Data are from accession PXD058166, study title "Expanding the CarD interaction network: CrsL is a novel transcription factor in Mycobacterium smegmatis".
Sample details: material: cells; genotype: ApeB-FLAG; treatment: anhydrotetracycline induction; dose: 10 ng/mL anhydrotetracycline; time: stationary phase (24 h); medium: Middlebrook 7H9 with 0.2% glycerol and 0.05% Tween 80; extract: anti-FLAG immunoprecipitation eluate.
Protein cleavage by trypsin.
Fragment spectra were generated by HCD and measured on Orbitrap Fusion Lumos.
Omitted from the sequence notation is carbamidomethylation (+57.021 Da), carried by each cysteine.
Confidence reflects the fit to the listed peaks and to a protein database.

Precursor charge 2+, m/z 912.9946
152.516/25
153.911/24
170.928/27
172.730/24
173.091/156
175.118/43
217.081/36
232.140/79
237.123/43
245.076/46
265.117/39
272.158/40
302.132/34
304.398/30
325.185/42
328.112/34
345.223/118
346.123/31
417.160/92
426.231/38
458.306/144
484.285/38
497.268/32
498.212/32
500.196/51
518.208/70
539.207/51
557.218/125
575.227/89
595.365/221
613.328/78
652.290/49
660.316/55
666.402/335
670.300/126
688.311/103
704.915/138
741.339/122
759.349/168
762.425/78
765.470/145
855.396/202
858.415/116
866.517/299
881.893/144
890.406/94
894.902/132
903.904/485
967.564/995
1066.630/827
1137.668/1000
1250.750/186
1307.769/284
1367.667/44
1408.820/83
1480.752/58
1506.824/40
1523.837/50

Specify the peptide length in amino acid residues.
It has 18 residues.

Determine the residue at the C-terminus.
Residue: arginine (R).

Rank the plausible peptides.
TAEDTGLAVTTVAHLLGR (confident, 99%)

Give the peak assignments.
m/z 173.09: b2
m/z 175.12: y1
m/z 217.08: int. DT
m/z 232.14: y2
m/z 245.08: int. ED
m/z 272.16: int. TGL
m/z 302.13: b3
m/z 328.11: int. EDT-H2O
m/z 345.22: y3
m/z 346.12: int. EDT
m/z 417.16: b4
m/z 458.31: y4
m/z 484.29: y9++
m/z 500.20: b5-H2O
m/z 518.21: b5
m/z 557.22: b6-H2O
m/z 575.23: b6
m/z 595.37: y5
m/z 660.32: a7
m/z 666.40: y6
m/z 670.30: b7-H2O
m/z 688.31: b7
m/z 704.92: y14++
m/z 741.34: b8-H2O
m/z 759.35: b8
m/z 762.43: y15++
m/z 765.47: y7
m/z 858.42: b9
m/z 866.52: y8
m/z 967.56: y9
m/z 1066.63: y10
m/z 1137.67: y11
m/z 1250.75: y12
m/z 1307.77: y13
m/z 1367.67: b14
m/z 1408.82: y14
m/z 1480.75: b15
m/z 1506.82: y15-NH3
m/z 1523.84: y15

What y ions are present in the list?
y1, y2, y3, y4, y5, y6, y7, y8, y9, y10, y11, y12, y13, y14 and y15.

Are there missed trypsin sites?
Count: 0.

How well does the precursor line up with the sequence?
Against the calculated m/z of 912.9943, the error is +0.3 ppm.

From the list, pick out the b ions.
b2, b3, b4, b5, b6, b7, b8, b9, b14 and b15.